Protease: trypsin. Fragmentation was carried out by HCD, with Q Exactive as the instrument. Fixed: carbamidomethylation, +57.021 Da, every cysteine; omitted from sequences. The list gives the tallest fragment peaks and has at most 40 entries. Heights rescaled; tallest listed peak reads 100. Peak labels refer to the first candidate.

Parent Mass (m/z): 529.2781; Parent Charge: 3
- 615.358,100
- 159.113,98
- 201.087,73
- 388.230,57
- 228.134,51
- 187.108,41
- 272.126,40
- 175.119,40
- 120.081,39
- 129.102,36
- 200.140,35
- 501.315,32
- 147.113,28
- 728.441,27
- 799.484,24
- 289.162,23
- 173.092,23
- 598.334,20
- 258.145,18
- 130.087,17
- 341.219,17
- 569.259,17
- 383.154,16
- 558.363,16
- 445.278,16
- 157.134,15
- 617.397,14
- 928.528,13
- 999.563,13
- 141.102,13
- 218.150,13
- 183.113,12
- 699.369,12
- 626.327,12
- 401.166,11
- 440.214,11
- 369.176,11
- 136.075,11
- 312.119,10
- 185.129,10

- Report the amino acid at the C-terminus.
  Arginine, symbol R.

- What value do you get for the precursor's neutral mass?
  The calculation (m/z − 1.00728) × 3 returns 1584.812 Da.

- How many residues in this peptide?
  Residue count: 15.

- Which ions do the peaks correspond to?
  175.12 = y1 | 289.16 = y2 | 388.23 = y3 | 501.32 = y4 | 615.36 = y5 | 728.44 = y6 | 799.48 = y7 | 928.53 = y8 | 999.56 = y9 | 187.11 = b2 | 258.15 = b3 | 598.33 = y5-17 | 369.18 = b4-18 | 440.21 = b5-18 | 569.26 = b6-18 | 159.11 = a2 | 157.13 = int(AI-28) | 173.09 = int(AE-28) | 185.13 = int(AI) | 200.14 = int(IN-28) | 201.09 = int(AE) | 228.13 = int(IN) | 272.13 = int(AEA) | 341.22 = int(INL) | 401.17 = int(AEAE)

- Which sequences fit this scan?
  SVAEAEAEAINLVNR (near certain, 99%)

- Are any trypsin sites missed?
  None.